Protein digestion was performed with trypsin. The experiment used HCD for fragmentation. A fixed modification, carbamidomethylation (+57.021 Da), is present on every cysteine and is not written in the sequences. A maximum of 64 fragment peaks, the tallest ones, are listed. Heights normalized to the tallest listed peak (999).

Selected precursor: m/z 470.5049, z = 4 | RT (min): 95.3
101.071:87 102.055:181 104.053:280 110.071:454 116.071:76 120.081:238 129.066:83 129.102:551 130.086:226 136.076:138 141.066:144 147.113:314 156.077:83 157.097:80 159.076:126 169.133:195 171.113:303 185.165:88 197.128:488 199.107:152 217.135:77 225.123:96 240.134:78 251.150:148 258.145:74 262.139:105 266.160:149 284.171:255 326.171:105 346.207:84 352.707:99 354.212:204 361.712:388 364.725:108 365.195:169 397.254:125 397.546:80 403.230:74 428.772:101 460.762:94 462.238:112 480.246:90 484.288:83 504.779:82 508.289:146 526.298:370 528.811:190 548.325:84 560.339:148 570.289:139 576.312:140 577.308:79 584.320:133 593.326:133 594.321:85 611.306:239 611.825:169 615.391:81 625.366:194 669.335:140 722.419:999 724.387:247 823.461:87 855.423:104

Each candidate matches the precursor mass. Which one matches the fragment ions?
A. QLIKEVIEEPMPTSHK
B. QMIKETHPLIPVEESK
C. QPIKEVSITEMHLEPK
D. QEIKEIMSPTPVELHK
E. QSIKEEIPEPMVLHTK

Answer: D
Matching b and y ions: 3 for A, 3 for B, 2 for C, 11 for D and 2 for E.

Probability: 99%
Ion assignments: 722.419 -> y6+; 129.102 -> y1-H2O+; 197.128 -> internal-PV; 110.071 -> imm(H); 361.712 -> y6++; 526.298 -> y4+; 147.113 -> y1+; 171.113 -> internal-PT-CO; 104.053 -> imm(M); 284.171 -> y2+; 724.387 -> b6-NH3+; 611.306 -> b5-NH3+; 130.086 -> y1-NH3+; 169.133 -> internal-PV-CO; 625.366 -> y5+; 102.055 -> imm(E); 199.107 -> internal-PT; 266.160 -> y2-H2O+; 251.150 -> internal-LH; 508.289 -> y4-H2O+; 576.312 -> internal-PVELH; 570.289 -> b10-H2O++; 584.320 -> y15+++; 397.254 -> y3+; 326.171 -> internal-PVE; 855.423 -> b7-NH3+; 352.707 -> y6-H2O++; 460.762 -> y8++; 480.246 -> b8++; 101.071 -> a1+; 823.461 -> y7+; 240.134 -> internal-KE-H2O; 403.230 -> y7-H2O++; 258.145 -> internal-KE